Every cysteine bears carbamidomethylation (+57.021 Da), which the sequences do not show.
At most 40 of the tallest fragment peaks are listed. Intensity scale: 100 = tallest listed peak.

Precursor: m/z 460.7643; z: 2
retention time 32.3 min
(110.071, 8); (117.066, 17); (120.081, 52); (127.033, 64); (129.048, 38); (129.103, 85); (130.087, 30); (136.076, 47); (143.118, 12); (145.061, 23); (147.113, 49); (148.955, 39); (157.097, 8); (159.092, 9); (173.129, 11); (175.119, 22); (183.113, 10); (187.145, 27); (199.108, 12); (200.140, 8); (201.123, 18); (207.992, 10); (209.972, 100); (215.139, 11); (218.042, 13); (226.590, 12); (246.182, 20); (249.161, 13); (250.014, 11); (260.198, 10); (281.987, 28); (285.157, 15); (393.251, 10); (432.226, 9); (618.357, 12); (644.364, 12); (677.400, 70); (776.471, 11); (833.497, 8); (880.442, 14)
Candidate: SGVGNLFVK
Probability: 0.99
Explained intensity: 41% | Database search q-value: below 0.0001 | Neutral mass: 919.514 Da | Order not fixed by the main ion series: G4-L6
What each peak is:
- y1-18, 129.10
- y6, 677.40
- immonium F, 120.08
- y1, 147.11
- y1-17, 130.09
- b2, 145.06
- y2, 246.18
- a2, 117.07
- GNL internal, 285.16
- y7, 776.47
- y3, 393.25
- GNLF internal, 432.23
- y8, 833.50

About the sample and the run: The specimen is from Arabidopsis thaliana. Conditions of this sample: strain: Col-0; genotype: wild type; treatment: 15N metabolic labelling. Cleaved with trypsin. The fragmentation method was HCD, and the measurements were made on Orbitrap Exploris 240.